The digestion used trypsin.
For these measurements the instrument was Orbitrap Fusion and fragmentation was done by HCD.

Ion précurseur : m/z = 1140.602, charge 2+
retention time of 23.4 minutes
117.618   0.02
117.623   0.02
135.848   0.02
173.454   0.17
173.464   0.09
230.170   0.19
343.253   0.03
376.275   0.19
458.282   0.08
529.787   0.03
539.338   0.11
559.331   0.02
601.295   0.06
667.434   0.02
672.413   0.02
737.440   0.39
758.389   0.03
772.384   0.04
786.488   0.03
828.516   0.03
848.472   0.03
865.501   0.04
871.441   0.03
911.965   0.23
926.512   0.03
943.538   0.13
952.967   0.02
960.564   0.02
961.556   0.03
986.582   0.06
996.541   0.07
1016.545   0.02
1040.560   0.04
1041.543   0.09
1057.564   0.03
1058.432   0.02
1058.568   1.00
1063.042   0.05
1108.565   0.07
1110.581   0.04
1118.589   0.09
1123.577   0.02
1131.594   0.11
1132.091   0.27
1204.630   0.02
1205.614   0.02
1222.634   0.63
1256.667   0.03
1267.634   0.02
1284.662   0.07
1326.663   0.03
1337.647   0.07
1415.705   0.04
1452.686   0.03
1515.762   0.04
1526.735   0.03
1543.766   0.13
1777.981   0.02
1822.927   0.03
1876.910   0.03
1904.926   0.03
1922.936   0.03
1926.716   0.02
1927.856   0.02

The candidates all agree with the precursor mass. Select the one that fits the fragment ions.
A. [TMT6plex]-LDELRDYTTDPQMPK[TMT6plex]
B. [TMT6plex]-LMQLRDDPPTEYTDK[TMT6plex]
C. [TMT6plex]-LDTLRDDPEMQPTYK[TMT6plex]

Option C, [TMT6plex]-LDTLRDDPEMQPTYK[TMT6plex]. b and y ions that find a matching peak: 7 for A, 5 for B and 24 for C.

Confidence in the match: 0.99
Matched peaks: intact tag at 230.170, b1 at 343.253, y1 at 376.275, b2 at 458.282, b7^2 at 529.787, y2 at 539.338, b3 at 559.331, b4 at 672.413, y4 at 737.440, b11^2 at 772.384, b5 at 828.516, y5-NH3 at 848.472, y5 at 865.501, b13^2 at 871.441, y13^2 at 911.965, b6-NH3 at 926.512, b6 at 943.538, b14^2 at 952.967, y6 at 996.541, b7-H2O at 1040.560, b7-NH3 at 1041.543, b7 at 1058.568, y7-NH3 at 1108.565, precursor-H2O^2 at 1131.594, precursor-NH3^2 at 1132.091, y8-H2O at 1204.630, y8-NH3 at 1205.614, y8 at 1222.634, a9 at 1256.667, b9-NH3 at 1267.634, b9 at 1284.662, b10 at 1415.705, y10 at 1452.686, a11 at 1515.762, b11-NH3 at 1526.735, b11 at 1543.766, y13 at 1822.927, b14 at 1904.926